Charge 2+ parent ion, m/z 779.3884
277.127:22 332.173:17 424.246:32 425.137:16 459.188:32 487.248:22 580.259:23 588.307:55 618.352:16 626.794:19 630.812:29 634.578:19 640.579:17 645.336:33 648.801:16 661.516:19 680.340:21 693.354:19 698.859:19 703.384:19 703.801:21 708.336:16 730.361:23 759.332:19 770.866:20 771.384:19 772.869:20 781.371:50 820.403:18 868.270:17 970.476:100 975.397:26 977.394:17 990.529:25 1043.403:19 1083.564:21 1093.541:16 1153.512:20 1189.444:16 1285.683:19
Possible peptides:
  QFQALPGPPALMC[Carbamidomethyl]K (60%)
Precursor neutral mass: 1556.762 Da
Assignments: b5 at 588.31, y9 at 970.48, y10 at 1083.56

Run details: Sample conditions: organism: Macaca fascicularis; material: sperm. Digestion enzyme: trypsin. The mass spectrometer used for acquisition was timsTOF Pro.